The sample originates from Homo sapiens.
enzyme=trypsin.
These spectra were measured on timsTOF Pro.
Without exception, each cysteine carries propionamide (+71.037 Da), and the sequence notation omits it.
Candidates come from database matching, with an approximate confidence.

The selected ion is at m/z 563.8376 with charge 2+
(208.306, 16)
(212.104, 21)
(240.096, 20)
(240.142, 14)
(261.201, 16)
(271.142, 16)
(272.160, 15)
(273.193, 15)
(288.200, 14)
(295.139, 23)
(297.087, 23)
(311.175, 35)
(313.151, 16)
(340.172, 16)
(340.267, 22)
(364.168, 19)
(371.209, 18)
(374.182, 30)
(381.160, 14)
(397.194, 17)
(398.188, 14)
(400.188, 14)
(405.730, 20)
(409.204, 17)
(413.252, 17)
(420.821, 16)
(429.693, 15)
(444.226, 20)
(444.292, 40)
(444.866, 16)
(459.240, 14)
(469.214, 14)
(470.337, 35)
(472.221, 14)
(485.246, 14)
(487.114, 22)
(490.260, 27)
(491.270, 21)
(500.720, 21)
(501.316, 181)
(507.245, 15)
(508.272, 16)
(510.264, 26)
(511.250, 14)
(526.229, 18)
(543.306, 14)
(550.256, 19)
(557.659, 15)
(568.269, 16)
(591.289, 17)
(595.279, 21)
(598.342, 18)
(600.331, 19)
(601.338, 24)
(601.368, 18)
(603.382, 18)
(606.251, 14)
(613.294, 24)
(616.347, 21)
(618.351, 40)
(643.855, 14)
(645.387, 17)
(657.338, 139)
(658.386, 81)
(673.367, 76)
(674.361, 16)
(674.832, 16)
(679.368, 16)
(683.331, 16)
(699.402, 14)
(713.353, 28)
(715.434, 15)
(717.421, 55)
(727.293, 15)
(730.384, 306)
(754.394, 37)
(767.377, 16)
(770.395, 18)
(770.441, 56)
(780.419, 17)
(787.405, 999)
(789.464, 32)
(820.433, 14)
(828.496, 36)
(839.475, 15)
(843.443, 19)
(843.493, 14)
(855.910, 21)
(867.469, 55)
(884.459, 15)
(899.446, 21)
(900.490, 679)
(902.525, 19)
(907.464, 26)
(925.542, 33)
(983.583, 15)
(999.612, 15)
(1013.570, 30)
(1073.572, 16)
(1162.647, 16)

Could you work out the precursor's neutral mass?
1125.661 Da, obtained as 2 × (m/z − 1.00728).

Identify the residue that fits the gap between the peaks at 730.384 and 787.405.
Taking the difference yields 57.021, in agreement with glycine (G), residue mass 57.021.

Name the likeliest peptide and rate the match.
LIIGGGDGGVLR
How sure: high, 99%

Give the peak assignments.
288.200	y2
444.292	y4
501.316	y5
598.342	y6-H2O
616.347	y6
673.367	y7
713.353	y8-NH3
730.384	y8
787.405	y9
839.475	b10
900.490	y10
1013.570	y11

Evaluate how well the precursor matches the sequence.
The calculated m/z equals 563.8326; accordingly, the error equals +8.9 ppm.